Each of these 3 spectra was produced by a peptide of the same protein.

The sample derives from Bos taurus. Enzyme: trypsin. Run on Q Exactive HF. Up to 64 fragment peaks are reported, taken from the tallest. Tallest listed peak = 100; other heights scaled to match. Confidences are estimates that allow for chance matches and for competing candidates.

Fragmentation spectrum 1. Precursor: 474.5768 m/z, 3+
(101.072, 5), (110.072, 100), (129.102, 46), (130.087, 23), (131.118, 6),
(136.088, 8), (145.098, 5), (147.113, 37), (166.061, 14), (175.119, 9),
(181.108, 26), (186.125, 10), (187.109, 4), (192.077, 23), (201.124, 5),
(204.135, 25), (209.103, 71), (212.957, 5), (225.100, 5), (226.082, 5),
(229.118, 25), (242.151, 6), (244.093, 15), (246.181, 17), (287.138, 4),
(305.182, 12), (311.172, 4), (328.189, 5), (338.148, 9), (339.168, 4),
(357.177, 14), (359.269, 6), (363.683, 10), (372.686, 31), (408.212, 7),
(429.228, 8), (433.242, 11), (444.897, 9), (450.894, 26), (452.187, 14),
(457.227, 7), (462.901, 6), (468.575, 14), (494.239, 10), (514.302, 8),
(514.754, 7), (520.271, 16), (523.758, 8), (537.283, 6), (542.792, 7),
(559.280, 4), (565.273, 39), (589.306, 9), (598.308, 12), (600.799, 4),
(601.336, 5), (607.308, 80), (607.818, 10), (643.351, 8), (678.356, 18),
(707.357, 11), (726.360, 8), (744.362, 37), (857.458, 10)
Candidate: AHENIIHSSGATGK
Chance of being right: 0.99
Annotation: 147.113 = y1; 204.135 = y2; 305.182 = y3; 433.242 = y5; 520.271 = y6; 607.308 = y7; 744.362 = y8; 372.686 = y8²⁺; 857.458 = y9; 429.228 = y9²⁺; 542.792 = y11²⁺; 450.894 = y13³⁺; 209.103 = b2; 338.148 = b3; 452.187 = b4; 565.273 = b5; 678.356 = b6; 408.212 = b7²⁺; 523.758 = b10²⁺; 559.280 = b11²⁺; 129.102 = y1-H2O; 130.087 = y1-NH3; 186.125 = y2-H2O; 187.109 = y2-NH3; 726.360 = y8-H2O; 363.683 = y8-H2O²⁺; 598.308 = y12-H2O²⁺; 514.754 = b10-H2O²⁺; 600.799 = b12-H2O²⁺; 181.108 = a2; 537.283 = a5; 468.575 = prec-H2O³⁺; 225.100 = HS internal; 226.082 = EN-H2O internal; 244.093 = EN internal; 287.138 = GATG internal; 339.168 = ENI-H2O internal; 357.177 = ENI internal; 494.239 = HENI internal; 110.072 = Imm-H

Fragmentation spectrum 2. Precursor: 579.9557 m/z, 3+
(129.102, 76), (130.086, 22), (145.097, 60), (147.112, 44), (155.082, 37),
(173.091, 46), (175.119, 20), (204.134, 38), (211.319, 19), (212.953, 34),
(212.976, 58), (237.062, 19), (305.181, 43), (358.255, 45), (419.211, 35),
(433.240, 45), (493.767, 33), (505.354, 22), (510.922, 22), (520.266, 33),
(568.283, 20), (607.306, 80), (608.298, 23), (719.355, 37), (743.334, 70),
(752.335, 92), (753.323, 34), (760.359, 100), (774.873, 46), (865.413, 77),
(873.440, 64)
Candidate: ATQAHENIIH[+15.9949]SSGATGK
Chance of being right: 0.90
Annotation: 147.112 = y1; 204.134 = y2; 305.181 = y3; 433.240 = y5; 520.266 = y6; 607.306 = y7; 760.359 = y8; 873.440 = y9; 493.767 = y10²⁺; 719.355 = y14²⁺; 173.091 = b2; 752.335 = b7; 865.413 = b8; 129.102 = y1-H2O; 130.086 = y1-NH3; 743.334 = y8-NH3; 774.873 = y15-NH3²⁺; 155.082 = b2-H2O; 145.097 = a2

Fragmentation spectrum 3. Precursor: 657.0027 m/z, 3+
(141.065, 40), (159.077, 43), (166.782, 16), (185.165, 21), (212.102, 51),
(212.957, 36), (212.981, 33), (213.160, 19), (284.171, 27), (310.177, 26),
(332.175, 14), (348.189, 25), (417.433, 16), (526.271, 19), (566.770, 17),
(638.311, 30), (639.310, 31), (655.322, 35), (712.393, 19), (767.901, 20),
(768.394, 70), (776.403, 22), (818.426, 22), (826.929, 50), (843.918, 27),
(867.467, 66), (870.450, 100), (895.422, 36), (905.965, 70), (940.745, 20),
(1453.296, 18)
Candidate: GTASTEEGQKIVLENGAHK
Chance of being right: 0.99
Annotation: 284.171 = y2; 526.271 = y5; 655.322 = y6; 768.394 = y7; 867.467 = y8; 776.403 = y14²⁺; 826.929 = y15²⁺; 870.450 = y16²⁺; 905.965 = y17²⁺; 159.077 = b2; 767.901 = y14-NH3²⁺; 818.426 = y15-NH3²⁺; 141.065 = b2-H2O; 212.102 = b3-H2O; 185.165 = IV-CO internal; 213.160 = IV internal

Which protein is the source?
Zeta-crystallin (CRYZ, O97764).

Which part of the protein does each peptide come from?
GTASTEEGQKIVLENGAHK (178-196), ATQAHENIIHSSGATGK (308-324), AHENIIHSSGATGK (311-324).

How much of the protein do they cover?
11%, that is 36 of 330 residues.